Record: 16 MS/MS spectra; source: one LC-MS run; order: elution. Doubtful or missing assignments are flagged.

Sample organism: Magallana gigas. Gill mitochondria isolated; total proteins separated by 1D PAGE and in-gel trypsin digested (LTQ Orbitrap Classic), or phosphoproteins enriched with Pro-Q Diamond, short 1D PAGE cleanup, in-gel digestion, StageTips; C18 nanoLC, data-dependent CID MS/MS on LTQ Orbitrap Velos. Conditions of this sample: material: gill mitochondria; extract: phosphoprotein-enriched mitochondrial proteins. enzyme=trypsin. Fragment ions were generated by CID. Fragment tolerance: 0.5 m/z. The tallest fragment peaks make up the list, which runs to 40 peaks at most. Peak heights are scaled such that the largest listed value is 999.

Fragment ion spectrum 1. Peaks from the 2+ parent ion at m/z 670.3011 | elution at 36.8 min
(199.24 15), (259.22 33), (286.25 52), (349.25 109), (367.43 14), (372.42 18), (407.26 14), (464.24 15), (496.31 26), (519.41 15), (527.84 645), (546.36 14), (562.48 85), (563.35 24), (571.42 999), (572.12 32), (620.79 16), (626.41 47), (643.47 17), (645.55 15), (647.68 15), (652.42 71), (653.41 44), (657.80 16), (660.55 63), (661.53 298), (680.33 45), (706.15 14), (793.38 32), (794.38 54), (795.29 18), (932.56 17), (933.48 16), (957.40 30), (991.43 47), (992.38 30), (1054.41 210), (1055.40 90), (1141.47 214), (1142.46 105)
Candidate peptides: {"VVSPYNSEDC[Carbamidomethyl]R[Methyl]": "85%", "none of these": "15%"}
Elemental formula: C55H86N16O21S; Precursor mass error: +0.2 ppm
Peaks accounted for:
(199.24 15) <b2>, (259.22 33) <?>, (286.25 52) <b3>, (349.25 109) <y2>, (367.43 14) <?>, (372.42 18) <?>, (407.26 14) <?>, (464.24 15) <y3>, (496.31 26) <?>, (519.41 15) <?>, (527.84 645) <y8^2>, (546.36 14) <b5>, (562.48 85) <y9-H2O^2>, (563.35 24) <?>, (571.42 999) <y9^2>, (572.12 32) <?>, (620.79 16) <?>, (626.41 47) <?>, (643.47 17) <?>, (645.55 15) <?>, (647.68 15) <?>, (652.42 71) <?>, (653.41 44) <?>, (657.80 16) <?>, (660.55 63) <b6>, (661.53 298) <precursor-H2O^2>, (680.33 45) <y5>, (706.15 14) <?>, (793.38 32) <?>, (794.38 54) <y6>, (795.29 18) <y6 iso1>, (932.56 17) <?>, (933.48 16) <?>, (957.40 30) <y7>, (991.43 47) <b9>, (992.38 30) <b9 iso1>, (1054.41 210) <y8>, (1055.40 90) <y8 iso1>, (1141.47 214) <y9>, (1142.46 105) <y9 iso1>

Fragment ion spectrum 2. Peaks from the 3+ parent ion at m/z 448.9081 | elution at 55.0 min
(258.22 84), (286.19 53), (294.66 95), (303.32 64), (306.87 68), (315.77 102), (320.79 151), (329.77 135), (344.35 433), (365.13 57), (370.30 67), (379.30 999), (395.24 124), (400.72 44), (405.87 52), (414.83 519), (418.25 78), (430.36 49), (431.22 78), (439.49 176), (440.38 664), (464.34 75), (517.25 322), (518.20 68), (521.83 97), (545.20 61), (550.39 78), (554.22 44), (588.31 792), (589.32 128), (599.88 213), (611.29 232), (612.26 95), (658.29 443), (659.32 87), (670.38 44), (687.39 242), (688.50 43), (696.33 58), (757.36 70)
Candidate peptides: {"RN[Deamidated]GESLVAVDGVK": "95%"}
Elemental formula: C56H97N17O21; Precursor mass error: -1.5 ppm
Peaks accounted for:
(258.22 84) <?>, (286.19 53) <?>, (294.66 95) <y6^2>, (303.32 64) <y3>, (306.87 68) <?>, (315.77 102) <?>, (320.79 151) <b6-H2O^2>, (329.77 135) <b6^2>, (344.35 433) <y7^2>, (365.13 57) <?>, (370.30 67) <?>, (379.30 999) <b7^2>, (395.24 124) <?>, (400.72 44) <y8^2>, (405.87 52) <?>, (414.83 519) <b8^2>, (418.25 78) <y4>, (430.36 49) <?>, (431.22 78) <?>, (439.49 176) <?>, (440.38 664) <?>, (464.34 75) <b9^2>, (517.25 322) <y5>, (518.20 68) <y5 iso1>, (521.83 97) <b10^2>, (545.20 61) <b5>, (550.39 78) <b11^2>, (554.22 44) <?>, (588.31 792) <y6>, (589.32 128) <y6 iso1>, (599.88 213) <b12^2>, (611.29 232) <?>, (612.26 95) <?>, (658.29 443) <b6>, (659.32 87) <b6 iso1>, (670.38 44) <y7-NH3>, (687.39 242) <y7>, (688.50 43) <y7 iso1>, (696.33 58) <?>, (757.36 70) <b7>

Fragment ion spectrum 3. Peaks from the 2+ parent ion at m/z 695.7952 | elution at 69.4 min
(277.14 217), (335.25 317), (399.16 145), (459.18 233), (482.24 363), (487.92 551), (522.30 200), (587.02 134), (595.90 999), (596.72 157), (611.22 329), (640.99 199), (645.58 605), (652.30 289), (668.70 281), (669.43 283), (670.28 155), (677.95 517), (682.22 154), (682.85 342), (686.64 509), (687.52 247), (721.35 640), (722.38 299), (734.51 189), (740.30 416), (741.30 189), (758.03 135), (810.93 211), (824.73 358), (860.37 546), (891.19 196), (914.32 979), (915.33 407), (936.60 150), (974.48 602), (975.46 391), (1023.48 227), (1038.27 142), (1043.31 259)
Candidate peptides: {"EAFEC[Propionamide]EEFSTK": "75%", "none of these": "25%"}
Peaks accounted for:
(277.14 217) <?>, (335.25 317) <y3>, (399.16 145) <?>, (459.18 233) <b4-H2O>, (482.24 363) <y4>, (487.92 551) <?>, (522.30 200) <y8^2>, (587.02 134) <?>, (595.90 999) <y9^2>, (596.72 157) <?>, (611.22 329) <y5>, (640.99 199) <?>, (645.58 605) <?>, (652.30 289) <?>, (668.70 281) <?>, (669.43 283) <?>, (670.28 155) <?>, (677.95 517) <?>, (682.22 154) <?>, (682.85 342) <?>, (686.64 509) <precursor-H2O^2>, (687.52 247) <?>, (721.35 640) <?>, (722.38 299) <?>, (734.51 189) <?>, (740.30 416) <y6>, (741.30 189) <y6 iso1>, (758.03 135) <?>, (810.93 211) <?>, (824.73 358) <?>, (860.37 546) <?>, (891.19 196) <b7-H2O>, (914.32 979) <y7>, (915.33 407) <y7 iso1>, (936.60 150) <?>, (974.48 602) <?>, (975.46 391) <?>, (1023.48 227) <?>, (1038.27 142) <b8-H2O>, (1043.31 259) <y8>

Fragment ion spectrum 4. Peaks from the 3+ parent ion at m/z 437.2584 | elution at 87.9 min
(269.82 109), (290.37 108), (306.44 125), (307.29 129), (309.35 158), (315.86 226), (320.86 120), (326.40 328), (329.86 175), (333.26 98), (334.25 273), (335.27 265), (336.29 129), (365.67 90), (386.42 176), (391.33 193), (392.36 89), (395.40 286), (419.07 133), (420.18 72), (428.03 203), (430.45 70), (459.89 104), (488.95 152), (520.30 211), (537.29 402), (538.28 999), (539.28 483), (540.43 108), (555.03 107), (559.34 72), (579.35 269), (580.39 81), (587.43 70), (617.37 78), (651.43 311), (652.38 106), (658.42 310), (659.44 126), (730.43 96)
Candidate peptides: {"SIKETVIFPFK selected as M+1": "98%"}
Elemental formula: C64H101N13O16
Peaks accounted for:
(269.82 109) <y4^2>, (290.37 108) <?>, (306.44 125) <?>, (307.29 129) <?>, (309.35 158) <?>, (315.86 226) <?>, (320.86 120) <?>, (326.40 328) <y5^2>, (329.86 175) <b6^2>, (333.26 98) <?>, (334.25 273) <?>, (335.27 265) <?>, (336.29 129) <?>, (365.67 90) <?>, (386.42 176) <b7^2>, (391.33 193) <y3>, (392.36 89) <?>, (395.40 286) <?>, (419.07 133) <?>, (420.18 72) <?>, (428.03 203) <?>, (430.45 70) <a4>, (459.89 104) <b8^2>, (488.95 152) <?>, (520.30 211) <y4-H2O>, (537.29 402) <?>, (538.28 999) <y4>, (539.28 483) <y4 iso1>, (540.43 108) <?>, (555.03 107) <y9^2>, (559.34 72) <b5>, (579.35 269) <?>, (580.39 81) <?>, (587.43 70) <?>, (617.37 78) <?>, (651.43 311) <y5>, (652.38 106) <y5 iso1>, (658.42 310) <b6>, (659.44 126) <b6 iso1>, (730.43 96) <?>

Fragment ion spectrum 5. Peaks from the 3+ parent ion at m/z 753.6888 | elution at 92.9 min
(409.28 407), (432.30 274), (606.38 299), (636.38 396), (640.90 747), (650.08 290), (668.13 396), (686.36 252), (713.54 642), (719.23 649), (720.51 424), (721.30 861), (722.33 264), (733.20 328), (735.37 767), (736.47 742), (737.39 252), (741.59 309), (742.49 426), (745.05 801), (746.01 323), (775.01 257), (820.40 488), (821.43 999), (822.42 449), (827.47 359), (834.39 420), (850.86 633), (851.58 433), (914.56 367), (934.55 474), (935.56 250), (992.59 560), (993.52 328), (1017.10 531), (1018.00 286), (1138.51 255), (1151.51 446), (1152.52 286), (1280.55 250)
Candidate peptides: {"ILAVHPED[Methyl]FDC[Carbamidomethyl]QVEC[Carbamidomethyl]GVTR": "15%", "ILAVHPEDFD[Methyl]C[Carbamidomethyl]QVEC[Carbamidomethyl]GVTR": "15%", "ILAVHPE[Methyl]DFDC[Carbamidomethyl]QVEC[Carbamidomethyl]GVTR": "10%", "none of these": "60%"}
These differ only in where the modification sits.
Peaks accounted for (best match):
(409.28 407) <?>, (432.30 274) <y4>, (606.38 299) <?>, (636.38 396) <?>, (640.90 747) <?>, (650.08 290) <?>, (668.13 396) <?>, (686.36 252) <?>, (713.54 642) <?>, (719.23 649) <?>, (720.51 424) <b12^2>, (721.30 861) <y6>, (722.33 264) <y6 iso1>, (733.20 328) <?>, (735.37 767) <?>, (736.47 742) <?>, (737.39 252) <?>, (741.59 309) <?>, (742.49 426) <?>, (745.05 801) <?>, (746.01 323) <?>, (775.01 257) <?>, (820.40 488) <y7>, (821.43 999) <?>, (822.42 449) <?>, (827.47 359) <?>, (834.39 420) <b14^2>, (850.86 633) <?>, (851.58 433) <?>, (914.56 367) <b15^2>, (934.55 474) <?>, (935.56 250) <?>, (992.59 560) <b17^2>, (993.52 328) <?>, (1017.10 531) <y17^2>, (1018.00 286) <?>, (1138.51 255) <?>, (1151.51 446) <b10>, (1152.52 286) <b10 iso1>, (1280.55 250) <?>

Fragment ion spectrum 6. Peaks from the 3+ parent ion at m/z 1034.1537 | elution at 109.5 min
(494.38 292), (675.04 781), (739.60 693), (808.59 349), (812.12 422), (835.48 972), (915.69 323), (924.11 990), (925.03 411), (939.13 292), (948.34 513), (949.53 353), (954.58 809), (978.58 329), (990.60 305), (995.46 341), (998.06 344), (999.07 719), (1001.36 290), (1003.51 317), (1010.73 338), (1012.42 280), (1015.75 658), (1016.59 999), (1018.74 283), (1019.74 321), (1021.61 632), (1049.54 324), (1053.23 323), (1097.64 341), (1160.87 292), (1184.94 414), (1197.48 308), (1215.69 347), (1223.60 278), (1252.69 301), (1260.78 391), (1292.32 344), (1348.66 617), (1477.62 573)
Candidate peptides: {"YSM[Oxidation]VVQDGVVESVNVEPDGTGLTC[Carbamidomethyl]SLAEK selected as M+1": "90%"}
Elemental formula: C130H211N33O50S2; Source protein: Peroxiredoxin-5 (CGI_10027917, K1R7F8); Location: 126-154; Species: Magallana gigas
Peaks accounted for:
(494.38 292) <?>, (675.04 781) <y13^2>, (739.60 693) <y14^2>, (808.59 349) <y7>, (812.12 422) <b15^2>, (835.48 972) <?>, (915.69 323) <?>, (924.11 990) <?>, (925.03 411) <?>, (939.13 292) <y18^2>, (948.34 513) <?>, (949.53 353) <?>, (954.58 809) <?>, (978.58 329) <y9>, (990.60 305) <?>, (995.46 341) <b9>, (998.06 344) <?>, (999.07 719) <?>, (1001.36 290) <?>, (1003.51 317) <y19^2>, (1010.73 338) <?>, (1012.42 280) <?>, (1015.75 658) <?>, (1016.59 999) <?>, (1018.74 283) <?>, (1019.74 321) <?>, (1021.61 632) <?>, (1049.54 324) <?>, (1053.23 323) <y20^2>, (1097.64 341) <?>, (1160.87 292) <?>, (1184.94 414) <?>, (1197.48 308) <b23^2>, (1215.69 347) <?>, (1223.60 278) <b11>, (1252.69 301) <y24^2>, (1260.78 391) <?>, (1292.32 344) <?>, (1348.66 617) <y13>, (1477.62 573) <y14>

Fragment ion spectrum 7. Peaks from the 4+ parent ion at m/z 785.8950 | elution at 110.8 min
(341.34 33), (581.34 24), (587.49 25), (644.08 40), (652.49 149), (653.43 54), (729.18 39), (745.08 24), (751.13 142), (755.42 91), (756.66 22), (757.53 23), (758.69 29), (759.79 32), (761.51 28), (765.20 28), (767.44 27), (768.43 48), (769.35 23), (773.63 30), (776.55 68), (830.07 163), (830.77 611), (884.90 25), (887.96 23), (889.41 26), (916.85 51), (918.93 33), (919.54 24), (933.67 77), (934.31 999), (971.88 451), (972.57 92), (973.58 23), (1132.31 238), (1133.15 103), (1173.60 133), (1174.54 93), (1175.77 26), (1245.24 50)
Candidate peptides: {"VKIPVDPKPEEPTSFFYMSEDALEKDK selected as M+1": "25%", "none of these": "75%"}
Peaks accounted for:
(341.34 33) <b3>, (581.34 24) <?>, (587.49 25) <?>, (644.08 40) <?>, (652.49 149) <b6>, (653.43 54) <b6 iso1>, (729.18 39) <?>, (745.08 24) <?>, (751.13 142) <?>, (755.42 91) <y19^3>, (756.66 22) <?>, (757.53 23) <?>, (758.69 29) <?>, (759.79 32) <?>, (761.51 28) <?>, (765.20 28) <?>, (767.44 27) <?>, (768.43 48) <?>, (769.35 23) <?>, (773.63 30) <?>, (776.55 68) <?>, (830.07 163) <y21^3>, (830.77 611) <?>, (884.90 25) <?>, (887.96 23) <?>, (889.41 26) <?>, (916.85 51) <?>, (918.93 33) <?>, (919.54 24) <?>, (933.67 77) <?>, (934.31 999) <?>, (971.88 451) <y25^3>, (972.57 92) <?>, (973.58 23) <?>, (1132.31 238) <y19^2>, (1133.15 103) <?>, (1173.60 133) <?>, (1174.54 93) <?>, (1175.77 26) <?>, (1245.24 50) <?>

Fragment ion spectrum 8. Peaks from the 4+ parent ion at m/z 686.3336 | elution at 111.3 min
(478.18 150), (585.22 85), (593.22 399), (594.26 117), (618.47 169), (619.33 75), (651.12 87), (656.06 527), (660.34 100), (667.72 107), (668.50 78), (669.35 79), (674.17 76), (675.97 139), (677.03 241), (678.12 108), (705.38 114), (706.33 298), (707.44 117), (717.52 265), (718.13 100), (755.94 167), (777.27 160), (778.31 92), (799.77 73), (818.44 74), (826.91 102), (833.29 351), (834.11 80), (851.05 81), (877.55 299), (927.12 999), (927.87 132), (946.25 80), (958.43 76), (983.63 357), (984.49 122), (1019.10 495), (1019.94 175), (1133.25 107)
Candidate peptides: none found

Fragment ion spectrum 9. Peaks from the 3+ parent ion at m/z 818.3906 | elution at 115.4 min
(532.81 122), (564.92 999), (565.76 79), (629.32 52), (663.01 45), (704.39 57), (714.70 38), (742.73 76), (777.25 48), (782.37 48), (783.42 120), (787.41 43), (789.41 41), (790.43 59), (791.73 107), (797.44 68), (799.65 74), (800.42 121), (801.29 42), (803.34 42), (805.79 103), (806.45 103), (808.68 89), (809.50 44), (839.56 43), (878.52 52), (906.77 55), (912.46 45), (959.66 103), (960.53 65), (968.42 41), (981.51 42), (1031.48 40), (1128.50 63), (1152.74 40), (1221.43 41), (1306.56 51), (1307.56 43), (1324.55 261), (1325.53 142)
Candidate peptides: {"ETFTYSMLHLTPPM[Oxidation]SAPDELR selected as M+1": "85%", "none of these": "15%"}
Elemental formula: C108H166N26O35S2
Peaks accounted for:
(532.81 122) <?>, (564.92 999) <y10^2>, (565.76 79) <?>, (629.32 52) <y5>, (663.01 45) <?>, (704.39 57) <?>, (714.70 38) <?>, (742.73 76) <?>, (777.25 48) <?>, (782.37 48) <?>, (783.42 120) <?>, (787.41 43) <y7>, (789.41 41) <?>, (790.43 59) <?>, (791.73 107) <?>, (797.44 68) <?>, (799.65 74) <?>, (800.42 121) <?>, (801.29 42) <?>, (803.34 42) <?>, (805.79 103) <?>, (806.45 103) <?>, (808.68 89) <?>, (809.50 44) <?>, (839.56 43) <?>, (878.52 52) <?>, (906.77 55) <?>, (912.46 45) <b16^2>, (959.66 103) <?>, (960.53 65) <?>, (968.42 41) <?>, (981.51 42) <?>, (1031.48 40) <y9>, (1128.50 63) <y10>, (1152.74 40) <?>, (1221.43 41) <?>, (1306.56 51) <b11-H2O>, (1307.56 43) <b11-H2O iso1>, (1324.55 261) <b11>, (1325.53 142) <b11 iso1>

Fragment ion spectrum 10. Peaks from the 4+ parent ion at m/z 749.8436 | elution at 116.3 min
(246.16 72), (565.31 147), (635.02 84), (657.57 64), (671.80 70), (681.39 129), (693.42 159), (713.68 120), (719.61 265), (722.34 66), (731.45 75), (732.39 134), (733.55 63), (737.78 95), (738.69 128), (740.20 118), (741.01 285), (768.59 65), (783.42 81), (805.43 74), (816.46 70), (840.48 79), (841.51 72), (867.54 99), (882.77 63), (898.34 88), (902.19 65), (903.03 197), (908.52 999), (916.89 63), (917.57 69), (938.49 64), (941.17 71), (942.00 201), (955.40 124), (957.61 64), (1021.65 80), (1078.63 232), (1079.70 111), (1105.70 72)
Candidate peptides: {"C[Carbamidomethyl]IYLVHYGLDKQDFC[Carbamidomethyl]GADFQNFER selected as M+1": "98%"}
Elemental formula: C134H191N35O40S2
Peaks accounted for:
(246.16 72) <a2>, (565.31 147) <y4>, (635.02 84) <?>, (657.57 64) <?>, (671.80 70) <?>, (681.39 129) <b17^3>, (693.42 159) <y5>, (713.68 120) <?>, (719.61 265) <b18^3>, (722.34 66) <?>, (731.45 75) <?>, (732.39 134) <?>, (733.55 63) <?>, (737.78 95) <y18^3 or b12-NH3^2>, (738.69 128) <?>, (740.20 118) <?>, (741.01 285) <?>, (768.59 65) <?>, (783.42 81) <y19^3>, (805.43 74) <?>, (816.46 70) <?>, (840.48 79) <y6>, (841.51 72) <?>, (867.54 99) <?>, (882.77 63) <?>, (898.34 88) <b22^3>, (902.19 65) <?>, (903.03 197) <?>, (908.52 999) <y22^3>, (916.89 63) <?>, (917.57 69) <?>, (938.49 64) <y7-NH3>, (941.17 71) <?>, (942.00 201) <?>, (955.40 124) <y7>, (957.61 64) <?>, (1021.65 80) <?>, (1078.63 232) <b18^2>, (1079.70 111) <?>, (1105.70 72) <y18^2>

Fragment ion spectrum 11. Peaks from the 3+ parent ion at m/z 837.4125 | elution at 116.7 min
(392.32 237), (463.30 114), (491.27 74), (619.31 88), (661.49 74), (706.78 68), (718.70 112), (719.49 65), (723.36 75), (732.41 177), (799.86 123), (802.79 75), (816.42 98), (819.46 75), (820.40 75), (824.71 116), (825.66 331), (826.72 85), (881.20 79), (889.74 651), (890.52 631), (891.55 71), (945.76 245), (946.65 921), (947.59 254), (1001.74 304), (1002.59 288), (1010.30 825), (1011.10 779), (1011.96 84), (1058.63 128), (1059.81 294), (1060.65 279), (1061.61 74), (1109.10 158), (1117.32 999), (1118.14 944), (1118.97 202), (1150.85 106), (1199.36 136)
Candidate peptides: {"LYDVQIENVDLQLEN[Deamidated]NYRDR": "40%", "LYDVQIENVDLQ[Deamidated]LENNYRDR": "30%", "LYDVQIENVDLQLENN[Deamidated]YRDR": "20%", "LYDVQIEN[Deamidated]VDLQLENNYRDR": "5%"}
These differ only in where the modification sits.
Peaks accounted for (best match):
(392.32 237) <b3>, (463.30 114) <a4>, (491.27 74) <b4>, (619.31 88) <b5>, (661.49 74) <y10^2>, (706.78 68) <b12-H2O^2>, (718.70 112) <y11^2>, (719.49 65) <?>, (723.36 75) <y5>, (732.41 177) <b6>, (799.86 123) <y19^3>, (802.79 75) <?>, (816.42 98) <y13-H2O^2>, (819.46 75) <?>, (820.40 75) <y6-H2O>, (824.71 116) <?>, (825.66 331) <y13^2>, (826.72 85) <?>, (881.20 79) <?>, (889.74 651) <y14^2>, (890.52 631) <?>, (891.55 71) <?>, (945.76 245) <?>, (946.65 921) <y15^2>, (947.59 254) <?>, (1001.74 304) <?>, (1002.59 288) <?>, (1010.30 825) <y16^2>, (1011.10 779) <?>, (1011.96 84) <?>, (1058.63 128) <?>, (1059.81 294) <y17^2>, (1060.65 279) <?>, (1061.61 74) <?>, (1109.10 158) <?>, (1117.32 999) <y18^2>, (1118.14 944) <?>, (1118.97 202) <?>, (1150.85 106) <?>, (1199.36 136) <y19^2>

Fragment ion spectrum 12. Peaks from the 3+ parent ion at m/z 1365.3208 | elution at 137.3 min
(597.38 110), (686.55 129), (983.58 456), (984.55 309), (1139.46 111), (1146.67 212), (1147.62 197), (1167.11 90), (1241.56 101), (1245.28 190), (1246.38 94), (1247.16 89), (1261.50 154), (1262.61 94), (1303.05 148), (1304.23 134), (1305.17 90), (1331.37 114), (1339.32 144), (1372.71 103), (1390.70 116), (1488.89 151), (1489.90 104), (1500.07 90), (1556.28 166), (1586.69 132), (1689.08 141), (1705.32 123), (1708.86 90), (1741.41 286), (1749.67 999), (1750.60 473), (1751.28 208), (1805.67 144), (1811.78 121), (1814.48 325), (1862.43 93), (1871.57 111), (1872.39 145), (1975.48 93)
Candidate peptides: {"LAGILEPNDGTC[Carbamidomethyl]HLNGEGYYTEAEVQ[Deamidated]DYPSIGQIIQK": "45%", "LAGILEPNDGTC[Carbamidomethyl]HLN[Deamidated]GEGYYTEAEVQDYPSIGQIIQK": "30%", "none of these": "25%"}
These differ only in where the modification sits.
Peaks accounted for (best match):
(597.38 110) <b6>, (686.55 129) <y6>, (983.58 456) <y9>, (984.55 309) <y9 iso1>, (1139.46 111) <?>, (1146.67 212) <y10>, (1147.62 197) <?>, (1167.11 90) <?>, (1241.56 101) <b12>, (1245.28 190) <y22^2>, (1246.38 94) <?>, (1247.16 89) <?>, (1261.50 154) <?>, (1262.61 94) <?>, (1303.05 148) <b24^2>, (1304.23 134) <?>, (1305.17 90) <?>, (1331.37 114) <?>, (1339.32 144) <?>, (1372.71 103) <y12-H2O>, (1390.70 116) <y12>, (1488.89 151) <?>, (1489.90 104) <?>, (1500.07 90) <?>, (1556.28 166) <b28^2>, (1586.69 132) <y28^2>, (1689.08 141) <?>, (1705.32 123) <?>, (1708.86 90) <?>, (1741.41 286) <?>, (1749.67 999) <y31^2>, (1750.60 473) <?>, (1751.28 208) <?>, (1805.67 144) <?>, (1811.78 121) <?>, (1814.48 325) <?>, (1862.43 93) <?>, (1871.57 111) <?>, (1872.39 145) <?>, (1975.48 93) <?>

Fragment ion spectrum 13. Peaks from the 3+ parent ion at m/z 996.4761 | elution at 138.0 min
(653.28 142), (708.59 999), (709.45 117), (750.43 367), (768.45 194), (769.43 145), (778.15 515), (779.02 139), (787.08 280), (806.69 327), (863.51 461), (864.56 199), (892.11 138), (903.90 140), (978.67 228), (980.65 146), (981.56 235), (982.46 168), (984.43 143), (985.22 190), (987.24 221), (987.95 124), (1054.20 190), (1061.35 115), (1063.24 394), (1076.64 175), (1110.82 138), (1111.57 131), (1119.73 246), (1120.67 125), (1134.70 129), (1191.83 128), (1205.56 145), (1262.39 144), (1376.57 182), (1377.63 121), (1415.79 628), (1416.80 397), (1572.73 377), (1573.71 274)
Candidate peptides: unidentified

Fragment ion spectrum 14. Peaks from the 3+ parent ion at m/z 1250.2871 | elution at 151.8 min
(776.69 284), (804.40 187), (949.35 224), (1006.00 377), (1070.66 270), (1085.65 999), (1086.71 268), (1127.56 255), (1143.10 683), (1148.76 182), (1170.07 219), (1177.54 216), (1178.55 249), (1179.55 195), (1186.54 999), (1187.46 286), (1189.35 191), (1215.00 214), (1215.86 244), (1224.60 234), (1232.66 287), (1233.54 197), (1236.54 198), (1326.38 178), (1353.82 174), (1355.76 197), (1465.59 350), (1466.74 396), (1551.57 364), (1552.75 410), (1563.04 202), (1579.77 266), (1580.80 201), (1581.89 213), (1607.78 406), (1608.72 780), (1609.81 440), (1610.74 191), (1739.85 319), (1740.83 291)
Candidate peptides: {"ELPDEDKIELAVINPAYVMGPVIN[Deamidated]GSM[Oxidation]STSSEVVK": "60%", "none of these": "40%"}
Peaks accounted for:
(776.69 284) <?>, (804.40 187) <?>, (949.35 224) <?>, (1006.00 377) <b18^2>, (1070.66 270) <y10 or b19^2>, (1085.65 999) <y21^2>, (1086.71 268) <?>, (1127.56 255) <y11>, (1143.10 683) <?>, (1148.76 182) <?>, (1170.07 219) <?>, (1177.54 216) <?>, (1178.55 249) <?>, (1179.55 195) <?>, (1186.54 999) <?>, (1187.46 286) <?>, (1189.35 191) <?>, (1215.00 214) <?>, (1215.86 244) <?>, (1224.60 234) <y12-H2O>, (1232.66 287) <?>, (1233.54 197) <?>, (1236.54 198) <b11-NH3>, (1326.38 178) <?>, (1353.82 174) <?>, (1355.76 197) <y13>, (1465.59 350) <b13>, (1466.74 396) <b13 iso1>, (1551.57 364) <y15 or b29^2>, (1552.75 410) <?>, (1563.04 202) <?>, (1579.77 266) <b14>, (1580.80 201) <b14 iso1>, (1581.89 213) <?>, (1607.78 406) <?>, (1608.72 780) <y16>, (1609.81 440) <y16 iso1>, (1610.74 191) <?>, (1739.85 319) <y17>, (1740.83 291) <y17 iso1>

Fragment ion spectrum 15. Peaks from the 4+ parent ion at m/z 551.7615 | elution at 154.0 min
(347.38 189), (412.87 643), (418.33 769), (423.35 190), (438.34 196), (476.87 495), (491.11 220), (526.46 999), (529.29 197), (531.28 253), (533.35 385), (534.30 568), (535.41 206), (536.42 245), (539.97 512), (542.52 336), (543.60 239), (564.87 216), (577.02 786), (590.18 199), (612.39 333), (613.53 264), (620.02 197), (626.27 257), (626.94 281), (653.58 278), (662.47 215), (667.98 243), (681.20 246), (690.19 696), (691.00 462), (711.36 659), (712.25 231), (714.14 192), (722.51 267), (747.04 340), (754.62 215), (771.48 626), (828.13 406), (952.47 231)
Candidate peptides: {"HSEEEVLQVMDEDLMALSK selected as M+1": "99%"}
Elemental formula: C92H151N23O35S2
Peaks accounted for:
(347.38 189) <y3>, (412.87 643) <b7^2>, (418.33 769) <y4>, (423.35 190) <?>, (438.34 196) <?>, (476.87 495) <b8^2>, (491.11 220) <?>, (526.46 999) <b9^2>, (529.29 197) <?>, (531.28 253) <y5-H2O>, (533.35 385) <?>, (534.30 568) <?>, (535.41 206) <?>, (536.42 245) <?>, (539.97 512) <?>, (542.52 336) <?>, (543.60 239) <?>, (564.87 216) <?>, (577.02 786) <y10^2>, (590.18 199) <?>, (612.39 333) <b5>, (613.53 264) <?>, (620.02 197) <?>, (626.27 257) <y11^2>, (626.94 281) <?>, (653.58 278) <?>, (662.47 215) <y6>, (667.98 243) <?>, (681.20 246) <?>, (690.19 696) <y12^2>, (691.00 462) <?>, (711.36 659) <b6>, (712.25 231) <b6 iso1>, (714.14 192) <b12^2>, (722.51 267) <?>, (747.04 340) <y13^2>, (754.62 215) <?>, (771.48 626) <b13^2>, (828.13 406) <b14^2>, (952.47 231) <b8>

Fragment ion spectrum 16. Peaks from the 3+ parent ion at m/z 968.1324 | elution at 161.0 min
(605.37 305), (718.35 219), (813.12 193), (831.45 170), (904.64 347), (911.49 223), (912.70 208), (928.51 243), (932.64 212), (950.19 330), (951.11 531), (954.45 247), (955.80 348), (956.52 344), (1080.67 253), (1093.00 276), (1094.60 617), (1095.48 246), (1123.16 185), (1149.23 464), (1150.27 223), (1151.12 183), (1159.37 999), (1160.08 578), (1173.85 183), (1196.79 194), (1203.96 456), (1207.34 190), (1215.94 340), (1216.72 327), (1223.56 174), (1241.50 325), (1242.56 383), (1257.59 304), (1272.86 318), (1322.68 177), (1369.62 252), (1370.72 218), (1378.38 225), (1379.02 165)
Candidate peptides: {"EDSWKPIVDYIDAQFDNFLSEELK selected as M+1": "50%", "EDSWKPIVDYIDAQ[Deamidated]FDNFLSEELK": "15%", "EDSWKPIVDYIDAQFDN[Deamidated]FLSEELK": "10%", "none of these": "25%"}
Peaks accounted for (best match):
(605.37 305) <y5>, (718.35 219) <y6>, (813.12 193) <?>, (831.45 170) <?>, (904.64 347) <b15^2>, (911.49 223) <?>, (912.70 208) <?>, (928.51 243) <?>, (932.64 212) <?>, (950.19 330) <?>, (951.11 531) <?>, (954.45 247) <?>, (955.80 348) <?>, (956.52 344) <?>, (1080.67 253) <?>, (1093.00 276) <?>, (1094.60 617) <y9>, (1095.48 246) <y9 iso1>, (1123.16 185) <?>, (1149.23 464) <b19^2>, (1150.27 223) <?>, (1151.12 183) <?>, (1159.37 999) <?>, (1160.08 578) <?>, (1173.85 183) <?>, (1196.79 194) <?>, (1203.96 456) <?>, (1207.34 190) <?>, (1215.94 340) <?>, (1216.72 327) <?>, (1223.56 174) <y10-H2O>, (1241.50 325) <y10>, (1242.56 383) <?>, (1257.59 304) <?>, (1272.86 318) <?>, (1322.68 177) <?>, (1369.62 252) <y11>, (1370.72 218) <y11 iso1>, (1378.38 225) <b23^2>, (1379.02 165) <?>